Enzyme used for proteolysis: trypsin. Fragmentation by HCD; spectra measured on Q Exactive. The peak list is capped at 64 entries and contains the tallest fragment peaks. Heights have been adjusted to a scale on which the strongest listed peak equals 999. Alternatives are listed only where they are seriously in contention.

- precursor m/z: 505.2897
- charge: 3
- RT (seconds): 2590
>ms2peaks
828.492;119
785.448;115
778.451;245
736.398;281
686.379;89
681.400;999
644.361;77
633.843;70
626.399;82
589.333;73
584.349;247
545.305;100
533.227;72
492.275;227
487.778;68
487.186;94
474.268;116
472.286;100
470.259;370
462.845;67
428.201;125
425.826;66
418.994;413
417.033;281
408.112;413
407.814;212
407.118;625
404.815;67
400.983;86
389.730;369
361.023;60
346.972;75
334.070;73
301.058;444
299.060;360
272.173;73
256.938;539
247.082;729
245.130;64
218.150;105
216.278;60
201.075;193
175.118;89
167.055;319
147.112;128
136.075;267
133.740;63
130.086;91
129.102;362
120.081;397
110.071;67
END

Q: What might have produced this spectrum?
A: KVYTPFPPAQLPR (0.99)

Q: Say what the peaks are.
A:
* 120.081 = imm. F
* 136.075 = imm. Y
* 175.118 = y1
* 272.173 = y2
* 389.730 = y7(2+)
* 474.268 = b4-H2O
* 492.275 = b4
* 584.349 = y5
* 589.333 = b5
* 681.400 = y6
* 736.398 = b6
* 778.451 = y7

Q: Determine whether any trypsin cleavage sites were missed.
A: After K1; 1 in total.